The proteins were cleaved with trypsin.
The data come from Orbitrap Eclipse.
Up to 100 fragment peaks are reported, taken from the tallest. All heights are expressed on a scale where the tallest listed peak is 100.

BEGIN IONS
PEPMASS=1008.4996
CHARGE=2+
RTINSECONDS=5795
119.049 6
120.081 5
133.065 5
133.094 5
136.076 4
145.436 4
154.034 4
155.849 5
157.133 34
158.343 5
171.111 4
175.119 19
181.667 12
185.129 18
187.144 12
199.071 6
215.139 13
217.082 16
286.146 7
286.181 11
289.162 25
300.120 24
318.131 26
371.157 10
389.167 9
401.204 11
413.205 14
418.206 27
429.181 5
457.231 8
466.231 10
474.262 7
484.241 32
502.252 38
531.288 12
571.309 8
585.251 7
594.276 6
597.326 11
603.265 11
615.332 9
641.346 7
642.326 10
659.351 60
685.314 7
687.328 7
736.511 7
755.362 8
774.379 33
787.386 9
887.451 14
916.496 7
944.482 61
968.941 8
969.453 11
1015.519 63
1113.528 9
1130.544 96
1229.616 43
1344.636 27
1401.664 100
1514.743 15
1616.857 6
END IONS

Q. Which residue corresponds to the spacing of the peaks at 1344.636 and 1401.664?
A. The match is glycine (G): gap 57.028, residue mass 57.021.

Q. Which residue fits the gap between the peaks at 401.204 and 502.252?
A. A residue mass of 101.048, that of threonine (T), matches the observed gap of 101.048.

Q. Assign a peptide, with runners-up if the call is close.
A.
* AITDTLGDVDAGLDQIENR (very strong)

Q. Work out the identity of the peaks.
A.
a2 157.133
internal LG 171.111
y1 175.119
b2 185.129
internal IT-CO 187.144
internal TD-H2O 199.071
internal IT 215.139
internal TD 217.082
b3 286.181
y2 289.162
internal TDT-H2O 300.120
internal TDT 318.131
b4 401.204
y3 418.206
b5-H2O 484.241
b5 502.252
y4 531.288
b6-H2O 597.326
b6 615.332
y5-H2O 641.346
y5-NH3 642.326
y5 659.351
y6 774.379
b8 787.386
y7 887.451
y8 944.482
y9 1015.519
y10-NH3 1113.528
y10 1130.544
y11 1229.616
y12 1344.636
y13 1401.664
y14 1514.743

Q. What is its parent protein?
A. RNA polymerase sigma factor SigF (sigF, P9WGI3), residues 185 to 203.

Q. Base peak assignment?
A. At m/z 1401.664: y13, corresponding to the last 13 residues (GDVDAGLDQIENR), charge 1+.